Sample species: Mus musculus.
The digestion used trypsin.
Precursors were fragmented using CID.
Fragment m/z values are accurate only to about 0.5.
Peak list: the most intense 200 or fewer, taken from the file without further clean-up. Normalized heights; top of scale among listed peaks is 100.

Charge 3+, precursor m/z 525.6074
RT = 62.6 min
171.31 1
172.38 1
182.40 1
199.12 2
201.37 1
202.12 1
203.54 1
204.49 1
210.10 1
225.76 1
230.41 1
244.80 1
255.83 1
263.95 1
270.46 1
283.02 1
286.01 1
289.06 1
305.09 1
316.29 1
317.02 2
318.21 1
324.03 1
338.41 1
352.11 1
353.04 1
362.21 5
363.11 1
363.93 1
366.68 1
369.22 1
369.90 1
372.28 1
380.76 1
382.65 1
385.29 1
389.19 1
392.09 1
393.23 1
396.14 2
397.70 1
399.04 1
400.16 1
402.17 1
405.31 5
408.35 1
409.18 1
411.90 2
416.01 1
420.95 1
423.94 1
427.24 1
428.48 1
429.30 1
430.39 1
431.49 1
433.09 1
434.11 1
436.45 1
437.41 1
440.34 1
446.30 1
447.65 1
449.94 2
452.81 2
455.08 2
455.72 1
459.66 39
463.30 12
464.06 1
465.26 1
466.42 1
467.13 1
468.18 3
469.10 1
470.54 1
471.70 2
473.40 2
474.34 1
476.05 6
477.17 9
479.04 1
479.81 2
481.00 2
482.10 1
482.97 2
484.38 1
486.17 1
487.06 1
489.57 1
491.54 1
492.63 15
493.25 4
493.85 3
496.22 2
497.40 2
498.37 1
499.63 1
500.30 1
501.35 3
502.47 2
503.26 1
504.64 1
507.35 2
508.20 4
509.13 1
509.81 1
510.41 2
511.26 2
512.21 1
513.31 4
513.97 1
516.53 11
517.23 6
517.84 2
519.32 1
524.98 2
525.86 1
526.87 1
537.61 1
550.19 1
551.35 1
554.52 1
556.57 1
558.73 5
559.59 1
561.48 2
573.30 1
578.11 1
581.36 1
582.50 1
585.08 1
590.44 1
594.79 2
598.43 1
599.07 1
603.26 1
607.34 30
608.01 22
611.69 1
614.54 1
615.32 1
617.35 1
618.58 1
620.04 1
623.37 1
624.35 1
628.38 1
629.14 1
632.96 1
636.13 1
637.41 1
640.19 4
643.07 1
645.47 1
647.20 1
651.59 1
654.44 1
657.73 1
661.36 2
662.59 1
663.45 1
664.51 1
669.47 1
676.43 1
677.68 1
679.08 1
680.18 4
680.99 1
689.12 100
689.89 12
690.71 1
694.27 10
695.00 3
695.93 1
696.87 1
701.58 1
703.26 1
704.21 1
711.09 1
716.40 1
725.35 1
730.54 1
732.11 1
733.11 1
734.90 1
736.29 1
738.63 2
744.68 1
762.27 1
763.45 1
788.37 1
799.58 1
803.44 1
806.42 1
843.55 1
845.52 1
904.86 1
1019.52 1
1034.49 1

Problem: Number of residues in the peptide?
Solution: The peptide is 13 residues long.

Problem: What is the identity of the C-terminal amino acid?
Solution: Arginine, symbol R.

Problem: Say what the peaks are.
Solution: 607.34 y10^2, 405.31 y10^3, 689.12 y11^2, 738.63 y12^2, 492.63 y12^3, 199.12 b2, 362.21 b3, 468.18 b8^2, 501.35 y8-H2O^2, 517.23 b10-H3PO4^2, 459.66 y11^3 or b8-H2O^2, 363.11 b3 13C

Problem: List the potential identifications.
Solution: VVYPPDS(+79.97)PVPLRR, 99%

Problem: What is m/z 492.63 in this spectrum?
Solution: m/z 492.63 = y12^3; the last 12 residues (VYPPDSPVPLRR), charge 3+.